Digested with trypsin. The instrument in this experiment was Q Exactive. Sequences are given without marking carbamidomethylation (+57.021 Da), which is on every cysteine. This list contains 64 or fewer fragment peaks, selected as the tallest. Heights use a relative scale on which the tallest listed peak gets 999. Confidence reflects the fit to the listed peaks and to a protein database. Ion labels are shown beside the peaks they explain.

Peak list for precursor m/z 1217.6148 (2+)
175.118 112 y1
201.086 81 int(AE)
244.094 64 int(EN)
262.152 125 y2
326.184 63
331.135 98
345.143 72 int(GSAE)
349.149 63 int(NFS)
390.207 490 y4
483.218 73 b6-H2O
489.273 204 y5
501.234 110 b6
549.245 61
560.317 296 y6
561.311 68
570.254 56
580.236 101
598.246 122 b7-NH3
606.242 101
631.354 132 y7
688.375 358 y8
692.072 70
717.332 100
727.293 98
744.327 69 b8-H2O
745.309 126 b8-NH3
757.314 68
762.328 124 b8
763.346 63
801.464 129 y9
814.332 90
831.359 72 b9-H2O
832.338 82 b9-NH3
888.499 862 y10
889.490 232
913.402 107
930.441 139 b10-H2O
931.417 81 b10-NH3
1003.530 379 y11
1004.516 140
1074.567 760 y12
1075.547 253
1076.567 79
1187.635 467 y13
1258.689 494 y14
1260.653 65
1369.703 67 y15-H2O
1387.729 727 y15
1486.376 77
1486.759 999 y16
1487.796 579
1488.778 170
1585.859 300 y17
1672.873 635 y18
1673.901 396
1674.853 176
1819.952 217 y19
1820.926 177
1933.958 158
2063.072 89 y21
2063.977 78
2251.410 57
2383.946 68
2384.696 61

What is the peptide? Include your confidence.
1. GVGSAENFSVVEALADSLGAAVGASR - very high, 99%

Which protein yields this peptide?
Electron transfer flavoprotein subunit alpha (etfA, P9WNG9), residues 207 to 232.